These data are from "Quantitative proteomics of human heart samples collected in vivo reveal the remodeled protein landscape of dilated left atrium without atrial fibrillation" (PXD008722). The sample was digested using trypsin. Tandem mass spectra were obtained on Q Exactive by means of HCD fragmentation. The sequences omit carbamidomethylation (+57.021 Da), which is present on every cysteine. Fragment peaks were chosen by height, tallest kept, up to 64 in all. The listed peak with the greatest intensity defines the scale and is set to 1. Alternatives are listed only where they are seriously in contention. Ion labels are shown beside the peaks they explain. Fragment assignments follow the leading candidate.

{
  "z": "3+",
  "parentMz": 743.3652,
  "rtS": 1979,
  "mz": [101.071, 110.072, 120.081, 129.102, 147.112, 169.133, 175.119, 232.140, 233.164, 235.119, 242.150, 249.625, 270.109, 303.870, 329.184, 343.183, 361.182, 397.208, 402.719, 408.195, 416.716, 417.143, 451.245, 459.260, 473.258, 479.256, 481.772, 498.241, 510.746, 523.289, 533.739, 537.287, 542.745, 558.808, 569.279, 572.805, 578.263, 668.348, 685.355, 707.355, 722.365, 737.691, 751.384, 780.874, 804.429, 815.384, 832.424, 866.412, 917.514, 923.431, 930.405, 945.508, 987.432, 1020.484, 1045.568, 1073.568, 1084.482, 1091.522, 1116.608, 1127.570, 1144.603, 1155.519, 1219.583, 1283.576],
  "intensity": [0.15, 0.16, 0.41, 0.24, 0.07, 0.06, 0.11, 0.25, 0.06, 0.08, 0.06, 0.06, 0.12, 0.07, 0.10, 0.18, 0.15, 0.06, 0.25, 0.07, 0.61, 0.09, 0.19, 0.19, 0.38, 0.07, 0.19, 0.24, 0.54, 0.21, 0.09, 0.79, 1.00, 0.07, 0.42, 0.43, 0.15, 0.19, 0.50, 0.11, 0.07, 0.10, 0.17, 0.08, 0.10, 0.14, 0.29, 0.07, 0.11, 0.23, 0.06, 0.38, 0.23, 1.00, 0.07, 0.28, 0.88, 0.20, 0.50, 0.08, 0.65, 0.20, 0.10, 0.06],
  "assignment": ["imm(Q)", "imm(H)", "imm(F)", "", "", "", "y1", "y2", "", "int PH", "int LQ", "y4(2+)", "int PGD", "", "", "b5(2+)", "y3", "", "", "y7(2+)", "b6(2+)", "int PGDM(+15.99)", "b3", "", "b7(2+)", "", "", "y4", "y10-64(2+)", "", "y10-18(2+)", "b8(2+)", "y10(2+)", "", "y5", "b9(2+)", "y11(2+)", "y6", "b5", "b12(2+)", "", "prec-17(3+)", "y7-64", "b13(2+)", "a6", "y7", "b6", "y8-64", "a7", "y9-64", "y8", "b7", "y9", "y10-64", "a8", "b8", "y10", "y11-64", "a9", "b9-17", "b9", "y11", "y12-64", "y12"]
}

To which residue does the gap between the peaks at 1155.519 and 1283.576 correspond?
Gap: 128.057 | Match: glutamine (Q) | Residue mass: 128.059

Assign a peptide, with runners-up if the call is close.
FFRPHFLQAPGDM(+15.99)VAHEGR
Est. probability: 99%

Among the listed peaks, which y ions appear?
y1, y2, y3, y4, y5, y6, y7, y8, y9, y10, y11 and y12.

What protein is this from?
Myopalladin (MYPN, Q86TC9), residues 1070 to 1088.